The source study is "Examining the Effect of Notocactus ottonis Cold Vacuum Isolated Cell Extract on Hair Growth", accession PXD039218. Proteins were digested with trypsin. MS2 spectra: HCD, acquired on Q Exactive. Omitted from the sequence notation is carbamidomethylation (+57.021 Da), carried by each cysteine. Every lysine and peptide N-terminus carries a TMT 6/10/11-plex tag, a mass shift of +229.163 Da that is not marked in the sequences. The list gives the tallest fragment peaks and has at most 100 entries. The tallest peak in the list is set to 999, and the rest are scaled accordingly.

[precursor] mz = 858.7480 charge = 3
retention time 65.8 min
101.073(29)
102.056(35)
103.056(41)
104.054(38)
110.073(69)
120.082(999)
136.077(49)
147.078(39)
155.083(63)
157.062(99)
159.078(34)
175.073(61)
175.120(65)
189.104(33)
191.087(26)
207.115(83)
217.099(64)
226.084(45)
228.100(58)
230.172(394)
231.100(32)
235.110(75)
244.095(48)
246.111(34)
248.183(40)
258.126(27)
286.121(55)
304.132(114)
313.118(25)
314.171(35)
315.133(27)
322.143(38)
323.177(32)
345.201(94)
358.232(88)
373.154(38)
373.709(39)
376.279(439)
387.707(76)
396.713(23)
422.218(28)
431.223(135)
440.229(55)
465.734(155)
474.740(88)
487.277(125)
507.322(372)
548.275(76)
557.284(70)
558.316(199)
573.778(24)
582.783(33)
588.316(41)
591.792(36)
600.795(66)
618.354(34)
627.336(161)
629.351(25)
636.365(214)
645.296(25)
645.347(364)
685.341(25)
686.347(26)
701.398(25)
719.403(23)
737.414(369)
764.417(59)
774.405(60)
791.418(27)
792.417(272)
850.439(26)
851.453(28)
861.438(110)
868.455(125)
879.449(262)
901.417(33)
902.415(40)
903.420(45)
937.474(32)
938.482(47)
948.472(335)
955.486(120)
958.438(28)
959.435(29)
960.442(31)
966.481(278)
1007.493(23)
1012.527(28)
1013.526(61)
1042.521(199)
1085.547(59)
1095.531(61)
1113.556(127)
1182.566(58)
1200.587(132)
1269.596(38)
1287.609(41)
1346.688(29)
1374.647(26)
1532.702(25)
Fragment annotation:
ion	m/z
y1 +K	376.279
y2 +M	507.322
y3 +E	636.365
y4 +T	737.414
y5 +M	868.455
y6 +S	955.486
y7 +S	1042.521
y8++ +A	557.284
y9++ +S	600.795
b1 +Q	358.232
b2 +E	487.277
b3 +A	558.316
b4 +S	645.347
b5 +F	792.417
b6 +S	879.449
b7 +S	966.481
b8 +F	1113.556
b9 +S	1200.587
b10 +S	1287.609
b11 +S	1374.647
y3-H2O	618.354
y4-H2O	719.403
y5-H2O	850.439
y6-H2O	937.474
y8-H2O++	548.275
y9-H2O++	591.792
b4-H2O	627.336
b5-H2O	774.405
b6-H2O	861.438
b7-H2O	948.472
b9-H2O	1182.566
b10-H2O	1269.596
a5	764.417
a6	851.453
a7	938.482
internal SS-CO	147.078
internal SS-H2O	157.062
internal AS	159.078
internal SS	175.073
internal SF-CO	207.115
internal SF-H2O	217.099
internal SSA-H2O	228.100
internal TE	231.100
internal SF	235.110
internal SSA	246.111
internal SFS-H2O	304.132
internal SFS	322.143
Imm-Q	101.073
Imm-E	102.056
Imm-M	104.054
Imm-F	120.082
intact tag	230.172
Top hit: QEASFSSFSSSSASSMTEMK
Estimated confidence: 99%
Mods: only the fixed ones
Bonds covered: 19 of 19